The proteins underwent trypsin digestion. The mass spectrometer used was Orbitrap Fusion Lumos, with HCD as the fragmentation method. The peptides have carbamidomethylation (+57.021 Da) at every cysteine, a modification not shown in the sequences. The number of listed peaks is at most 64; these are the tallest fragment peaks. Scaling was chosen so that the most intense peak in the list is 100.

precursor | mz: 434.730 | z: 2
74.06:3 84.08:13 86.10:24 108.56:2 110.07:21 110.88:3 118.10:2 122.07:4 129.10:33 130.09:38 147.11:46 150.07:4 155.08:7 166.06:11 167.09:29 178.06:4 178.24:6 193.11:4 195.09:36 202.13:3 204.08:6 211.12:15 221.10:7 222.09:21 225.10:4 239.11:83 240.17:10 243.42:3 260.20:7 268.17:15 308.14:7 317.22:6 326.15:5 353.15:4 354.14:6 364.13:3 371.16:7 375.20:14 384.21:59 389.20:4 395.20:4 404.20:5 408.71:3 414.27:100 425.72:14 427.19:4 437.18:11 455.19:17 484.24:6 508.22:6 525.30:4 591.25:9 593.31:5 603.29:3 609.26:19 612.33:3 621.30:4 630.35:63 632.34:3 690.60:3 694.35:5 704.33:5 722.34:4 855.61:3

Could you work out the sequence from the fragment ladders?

The 2+ precursor ion, m/z 434.730, has neutral mass 867.445 Da.

y series, read from the C-terminus, beginning at water plus a proton (19.018):
y1 147.11: +128.09 = K
y2 260.20: +113.09 = L/I
y3 317.22: +57.02 = G
y4 414.27: +97.05 = P
y6 630.35: +216.08 = possibly D + T, or E + S (order not shown)
Final y -> MH+: 238.10 = possibly H + T (order not shown)

The b ladder begins at 1.007 (a proton) and is read from the N-terminus:
b2 239.11: +238.10 = possibly H + T (order not shown)
b3 326.15: +87.04 = S
b4 455.19: +129.04 = E
b6 609.26: +154.07 = possibly G + P (order not shown)
b7 722.34: +113.08 = L/I
Last b -> MH+ - H2O (whole peptide): 128.10 = K

Combined: [238.10 Da]SEPGLK. These steps give only the mass of each gap. Read L as L or I.

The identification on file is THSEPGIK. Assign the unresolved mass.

TH accounts for the 238.10 gap (calc. 238.107).
Peptide mass: 867.445 Da (calculated).

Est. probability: 99%
Assigned peaks: 147.11 y1+, 260.20 y2+, 317.22 y3+, 414.27 y4+, 630.35 y6+, 384.21 y7++, 239.11 b2+, 326.15 b3+, 455.19 b4+, 609.26 b6+, 722.34 b7+, 129.10 y1-H2O+, 130.09 y1-NH3+, 525.30 y5-H2O+, 612.33 y6-H2O+, 375.20 y7-H2O++, 221.10 b2-H2O+, 308.14 b3-H2O+, 437.18 b4-H2O+, 591.25 b6-H2O+, 704.33 b7-H2O+, 74.06 a1+, 211.12 a2+, 427.19 a4+, 694.35 a7+, 425.72 prec-H2O++, 155.08 int. PG, 225.10 int. HS, 268.17 int. PGI, 354.14 int. HSE, 371.16 int. SEPG, 84.08 Imm-K-NH3, 86.10 Imm-L/I, 110.07 Imm-H